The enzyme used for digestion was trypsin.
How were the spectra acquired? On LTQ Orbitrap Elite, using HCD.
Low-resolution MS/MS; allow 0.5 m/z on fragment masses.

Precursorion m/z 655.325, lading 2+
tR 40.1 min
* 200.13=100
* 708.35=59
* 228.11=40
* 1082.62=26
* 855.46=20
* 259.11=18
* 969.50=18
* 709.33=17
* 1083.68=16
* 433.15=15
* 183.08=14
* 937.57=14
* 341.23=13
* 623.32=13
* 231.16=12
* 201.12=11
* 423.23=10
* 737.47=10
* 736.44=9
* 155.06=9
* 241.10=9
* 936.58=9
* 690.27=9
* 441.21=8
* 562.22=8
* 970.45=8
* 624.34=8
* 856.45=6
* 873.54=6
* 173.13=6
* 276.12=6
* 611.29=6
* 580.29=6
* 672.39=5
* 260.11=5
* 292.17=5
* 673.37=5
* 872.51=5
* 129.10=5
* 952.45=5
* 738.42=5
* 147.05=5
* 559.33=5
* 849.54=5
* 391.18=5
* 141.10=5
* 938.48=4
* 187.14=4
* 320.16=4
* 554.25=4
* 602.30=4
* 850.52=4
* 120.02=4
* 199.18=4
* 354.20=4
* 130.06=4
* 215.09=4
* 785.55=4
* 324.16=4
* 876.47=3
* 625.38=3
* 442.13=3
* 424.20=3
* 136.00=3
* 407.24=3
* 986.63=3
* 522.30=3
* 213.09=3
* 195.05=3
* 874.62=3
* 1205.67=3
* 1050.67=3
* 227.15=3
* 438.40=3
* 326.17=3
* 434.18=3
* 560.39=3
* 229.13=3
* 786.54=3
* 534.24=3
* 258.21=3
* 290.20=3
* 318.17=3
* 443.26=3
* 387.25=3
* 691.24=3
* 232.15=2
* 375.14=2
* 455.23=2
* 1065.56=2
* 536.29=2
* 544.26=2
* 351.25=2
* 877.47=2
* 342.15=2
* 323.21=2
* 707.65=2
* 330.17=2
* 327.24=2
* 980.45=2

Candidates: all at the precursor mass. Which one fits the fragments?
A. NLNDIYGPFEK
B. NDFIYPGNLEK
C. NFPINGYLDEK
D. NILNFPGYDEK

D
Matched ions (b and y): 6 for A, 3 for B, 3 for C and 14 for D.

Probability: 0.99
What each peak is:
200.13: a2+
708.35: y6+
228.11: b2+
1082.62: y9+
855.46: y7+
259.11: y2-NH3+
969.50: y8+
709.33: y6+ isotope
1083.68: y9+ isotope
341.23: b3+
690.27: y6-H2O+
970.45: y8+ isotope
856.45: y7+ isotope
276.12: y2+
611.29: y5+
129.10: y1-H2O+
952.45: y8-NH3+
391.18: y3+
554.25: y4+
602.30: b5+
120.02: imm F
324.16: b3-NH3+
258.21: y2-H2O+
455.23: b4+
1065.56: y9-NH3+
536.29: y4-H2O+
323.21: b3-H2O+